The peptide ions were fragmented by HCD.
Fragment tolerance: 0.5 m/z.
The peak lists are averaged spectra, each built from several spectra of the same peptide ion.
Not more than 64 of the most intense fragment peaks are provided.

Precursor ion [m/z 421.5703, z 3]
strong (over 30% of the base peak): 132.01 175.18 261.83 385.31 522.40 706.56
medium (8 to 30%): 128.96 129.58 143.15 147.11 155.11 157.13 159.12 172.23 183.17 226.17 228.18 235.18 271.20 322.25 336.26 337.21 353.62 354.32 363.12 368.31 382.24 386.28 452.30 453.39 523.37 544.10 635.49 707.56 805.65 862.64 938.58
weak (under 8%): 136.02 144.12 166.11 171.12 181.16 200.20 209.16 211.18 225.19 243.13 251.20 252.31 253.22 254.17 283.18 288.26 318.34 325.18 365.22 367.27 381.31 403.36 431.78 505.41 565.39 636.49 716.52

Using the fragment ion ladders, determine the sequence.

Precursor neutral mass is 1261.689 Da (m/z 421.5703, charge state 3+).

The y ions, taken from the C-terminus, build up from water plus a proton (19.018):
y1 175.18: +156.16 = R
y2 288.26: +113.08 = L/I
y3 385.31: +97.05 = P
y4 522.40: +137.09 = H
y5 635.49: +113.09 = L/I
y6 706.56: +71.07 = A
y7 805.65: +99.09 = V
y8 862.64: +56.99 = G
Step from the final y ion to the whole peptide (MH+): 400.06 = an unread stretch

These singly charged ions give only part of the sequence: [gap 400.06]GVALHPLR. Each L may be isoleucine.

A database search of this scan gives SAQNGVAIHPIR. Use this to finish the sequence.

Gap 400.06 -> SAQN (400.171)
The peptide's calculated mass is 1261.689 Da.

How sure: almost certain
Peaks accounted for: y1 = 175.18; y2 = 288.26; y3 = 385.31; y4 = 522.40; y4 2+ = 261.83; y5 = 635.49; y5 2+ = 318.34; y6 = 706.56; y7 = 805.65; y7 2+ = 403.36; y8 = 862.64; b2 = 159.12; y1-H2O = 157.13; y3-H2O = 367.27; y3-NH3 = 368.31; y4-NH3 = 505.41; y3 iso1 = 386.28; y4 iso1 = 523.37; y5 iso1 = 636.49; y6 iso1 = 707.56